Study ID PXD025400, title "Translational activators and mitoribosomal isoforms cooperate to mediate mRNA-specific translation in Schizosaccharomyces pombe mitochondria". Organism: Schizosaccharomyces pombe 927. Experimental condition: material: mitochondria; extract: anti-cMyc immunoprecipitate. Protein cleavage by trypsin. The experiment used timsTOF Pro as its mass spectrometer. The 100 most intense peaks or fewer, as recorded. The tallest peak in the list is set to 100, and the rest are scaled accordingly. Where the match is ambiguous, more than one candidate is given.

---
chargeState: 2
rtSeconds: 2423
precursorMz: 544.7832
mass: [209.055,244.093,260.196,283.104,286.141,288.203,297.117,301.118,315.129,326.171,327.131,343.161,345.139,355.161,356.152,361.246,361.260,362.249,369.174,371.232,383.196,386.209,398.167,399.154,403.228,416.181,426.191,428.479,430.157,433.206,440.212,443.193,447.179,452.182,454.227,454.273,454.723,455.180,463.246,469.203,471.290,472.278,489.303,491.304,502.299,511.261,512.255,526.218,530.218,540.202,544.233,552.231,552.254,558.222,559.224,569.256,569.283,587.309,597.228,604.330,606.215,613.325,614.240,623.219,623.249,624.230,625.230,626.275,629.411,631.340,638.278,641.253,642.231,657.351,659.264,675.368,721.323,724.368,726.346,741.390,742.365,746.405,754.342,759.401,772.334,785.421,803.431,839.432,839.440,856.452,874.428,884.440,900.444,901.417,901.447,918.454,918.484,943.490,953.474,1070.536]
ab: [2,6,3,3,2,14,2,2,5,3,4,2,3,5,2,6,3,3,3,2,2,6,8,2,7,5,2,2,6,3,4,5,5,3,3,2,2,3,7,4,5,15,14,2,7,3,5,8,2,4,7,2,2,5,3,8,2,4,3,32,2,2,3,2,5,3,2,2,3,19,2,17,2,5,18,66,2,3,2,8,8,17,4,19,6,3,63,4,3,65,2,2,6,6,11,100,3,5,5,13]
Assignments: y2 +IK at 260.20, y3 +T at 361.25, y4 +Q at 489.30, y5 +D at 604.33, y6 +A at 675.37, y7 +A at 746.41, y8 +G at 803.43, y9 +D at 918.45, b3 +GID at 286.14, b4 +G at 343.16, y4-H2O at 471.29, y4-NH3 at 472.28, y5-NH3 at 587.31, y6-H2O at 657.35, y8-H2O at 785.42, y9-H2O at 900.44, y9-NH3 at 901.42, internal-DQ at 244.09, internal-ADQ at 315.13, internal-DQT-H2O at 327.13, internal-DQT at 345.14, internal-ADQT at 416.18, y3 M+1 at 362.25
Call: GIDGAADQTIK - near certain, 99%
Calculated monoisotopic mass: 1087.5510 Da
Precursor error: +0.8 ppm
Matched intensity: 47%
Bond coverage: 8 of 10
Species: Schizosaccharomyces pombe
Observed mass: 1087.552 Da
Apparently also in the isolation window: M(ox)SPQEVDLR, 2+, precursor 545.76. Ions: y2 at 288.20, y3 at 403.23, y4 at 502.30, y5 at 631.34, y6 at 759.40, y7 at 856.45, y8 at 943.49